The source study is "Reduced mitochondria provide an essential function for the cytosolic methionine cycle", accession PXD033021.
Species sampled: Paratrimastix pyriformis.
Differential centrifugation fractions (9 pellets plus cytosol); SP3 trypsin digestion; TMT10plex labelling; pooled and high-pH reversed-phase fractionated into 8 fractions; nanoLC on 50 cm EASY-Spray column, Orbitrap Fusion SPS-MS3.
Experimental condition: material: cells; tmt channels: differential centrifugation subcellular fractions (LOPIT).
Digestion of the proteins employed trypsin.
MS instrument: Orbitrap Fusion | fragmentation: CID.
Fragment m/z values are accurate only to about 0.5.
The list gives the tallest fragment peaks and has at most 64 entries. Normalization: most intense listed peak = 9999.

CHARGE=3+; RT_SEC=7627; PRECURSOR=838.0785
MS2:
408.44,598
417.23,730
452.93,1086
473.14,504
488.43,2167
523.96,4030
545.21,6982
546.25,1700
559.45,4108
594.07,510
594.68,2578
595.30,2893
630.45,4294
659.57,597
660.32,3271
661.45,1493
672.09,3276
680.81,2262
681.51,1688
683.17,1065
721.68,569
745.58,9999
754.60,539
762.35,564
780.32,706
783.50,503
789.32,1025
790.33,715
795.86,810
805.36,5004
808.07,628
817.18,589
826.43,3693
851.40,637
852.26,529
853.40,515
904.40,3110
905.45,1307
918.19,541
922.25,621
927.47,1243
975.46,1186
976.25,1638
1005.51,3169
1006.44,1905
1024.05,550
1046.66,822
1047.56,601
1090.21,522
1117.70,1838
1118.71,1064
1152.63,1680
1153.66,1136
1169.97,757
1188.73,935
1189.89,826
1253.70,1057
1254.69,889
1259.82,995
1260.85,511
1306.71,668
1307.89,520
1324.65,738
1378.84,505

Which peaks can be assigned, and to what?
452.93: y7++ or b8++ | 488.43: b9++ | 523.96: b10++ | 545.21: y4 | 546.25: y4 isotope | 559.45: b11++ | 595.30: b12++ | 630.45: b13++ | 660.32: y5 | 661.45: y5 isotope | 672.09: b14-H2O++ | 680.81: b14++ | 745.58: b15-H2O++ | 754.60: b15++ | 762.35: b6 | 789.32: y6 | 795.86: y15-H2O++ or b16-H2O++ | 805.36: y15++ or b16++ | 904.40: y7 | 905.45: y7 isotope | 918.19: b18-H2O++ | 975.46: b9 | 1005.51: y8 or y20++ | 1024.05: b20-H2O++ | 1046.66: b10 | 1047.56: b10 isotope | 1117.70: b11 | 1118.71: b11 isotope | 1152.63: y9 | 1153.66: y9 isotope | 1188.73: b12 | 1189.89: b12 isotope | 1253.70: y10 | 1254.69: y10 isotope | 1259.82: b13 | 1260.85: b13 isotope | 1324.65: y11

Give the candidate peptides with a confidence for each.
- (+229.16)-TATATSAAAAAAATFTDEDPLC(+57.02)R, high, 99%

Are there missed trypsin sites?
It has none.